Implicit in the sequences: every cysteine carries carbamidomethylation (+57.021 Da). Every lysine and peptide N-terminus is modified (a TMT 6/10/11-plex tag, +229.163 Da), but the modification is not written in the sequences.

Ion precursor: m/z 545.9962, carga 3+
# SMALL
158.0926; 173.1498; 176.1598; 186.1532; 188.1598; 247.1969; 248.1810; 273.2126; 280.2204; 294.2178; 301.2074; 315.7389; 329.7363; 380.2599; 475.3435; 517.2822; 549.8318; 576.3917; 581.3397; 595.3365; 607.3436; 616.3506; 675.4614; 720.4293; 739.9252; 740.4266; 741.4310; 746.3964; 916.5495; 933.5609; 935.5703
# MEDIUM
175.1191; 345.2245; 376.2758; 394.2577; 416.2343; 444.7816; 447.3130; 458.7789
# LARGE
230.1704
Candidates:
1) KAEELCAK (confident, 99%)
Molecular formula: C63[13C]12H129N14[15N]3O20S
Precursor error: +2.0 ppm
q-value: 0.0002
Measured neutral mass: 1634.967 Da
Residues whose order the peaks leave open: none
Peak annotations:
mz,ion
230.1704,tag ion
294.2178,b1 2+
329.7363,b2 2+
376.2758,y1
394.2577,b3 2+
416.2343,y5-H2O 2+
447.3130,y2
458.7789,b4 2+
595.3365,b6 2+
607.3436,y3
720.4293,y4
916.5495,b4

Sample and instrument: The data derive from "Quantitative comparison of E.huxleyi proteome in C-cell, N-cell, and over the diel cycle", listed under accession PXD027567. The sample originates from Emiliania huxleyi. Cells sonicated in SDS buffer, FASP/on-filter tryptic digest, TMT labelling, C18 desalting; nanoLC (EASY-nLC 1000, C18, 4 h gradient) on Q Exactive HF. The proteins underwent trypsin digestion. Mass spectrometer Q Exactive HF, fragmentation HCD.